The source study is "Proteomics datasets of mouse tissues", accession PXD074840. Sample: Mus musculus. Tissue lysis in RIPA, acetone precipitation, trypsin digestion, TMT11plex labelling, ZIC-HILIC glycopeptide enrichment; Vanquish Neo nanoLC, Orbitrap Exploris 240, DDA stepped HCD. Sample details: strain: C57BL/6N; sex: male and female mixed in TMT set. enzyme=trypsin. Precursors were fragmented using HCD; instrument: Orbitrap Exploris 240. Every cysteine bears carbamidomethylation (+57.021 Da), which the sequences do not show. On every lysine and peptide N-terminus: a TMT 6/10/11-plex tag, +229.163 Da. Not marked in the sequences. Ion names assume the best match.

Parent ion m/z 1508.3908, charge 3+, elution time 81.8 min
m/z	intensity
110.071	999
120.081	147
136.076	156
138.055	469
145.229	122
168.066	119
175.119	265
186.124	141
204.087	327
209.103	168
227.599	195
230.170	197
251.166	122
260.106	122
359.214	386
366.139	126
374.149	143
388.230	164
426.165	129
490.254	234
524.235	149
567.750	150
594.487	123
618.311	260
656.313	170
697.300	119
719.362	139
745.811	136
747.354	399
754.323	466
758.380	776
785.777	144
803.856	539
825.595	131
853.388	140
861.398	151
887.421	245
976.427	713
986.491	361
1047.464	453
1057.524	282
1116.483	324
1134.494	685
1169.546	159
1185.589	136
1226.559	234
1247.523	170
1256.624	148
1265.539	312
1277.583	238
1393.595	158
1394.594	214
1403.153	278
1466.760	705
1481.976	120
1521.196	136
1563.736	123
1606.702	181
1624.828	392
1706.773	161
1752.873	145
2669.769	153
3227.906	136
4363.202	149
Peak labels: 175.12 y_1 +R | 388.23 y_3 +NV | 758.38 y_7 | 887.42 y_8 +E | 986.49 y_9 +V | 1057.52 y_10 +A | 1185.59 y_11 +Q | 1256.62 y_12 +A | 1466.76 y_14 +PL | 1624.83 y_16 +GT | 1752.87 y_17 +Q | 359.21 b_1 +E | 490.25 b_2 +M | 618.31 b_3 +Q | 747.35 b_4 +E | 861.40 b_5 +N | 976.43 b_6 +D | 1047.46 b_7 +A | 1134.49 b_8 +S | 1265.54 b_9 +M | 1393.60 b_10 +Q | 1606.70 b_12 +NV | 1226.56 b_19++ | 1116.48 b_8-H2O | 1247.52 b_9-H2O | 719.36 a_4 | 209.10 internal HA | 260.11 internal MQ | 374.15 internal MQN | 426.17 internal FDY | 110.07 imm(H) | 120.08 imm(F) | 136.08 imm(Y) | 230.17 cleaved tag | 1394.59 b_10 isotope
Leading candidate: EMQENDASMQNVVFDYLHATAFQGTPLAQAVEGPSENVR
Conf.: 0.99
Alternative assignments: none in contention
PTMs: only the fixed ones
Chemical formula: C192[13C]4H301N52[15N]O66S2
Calculated mass: 4522.1372 Da
Protein: Cytochrome b-c1 complex subunit 1, mitochondrial (Uqcrc1, Q9CZ13)
Position in protein: 171-209
Precursor neutral mass: 4522.151 Da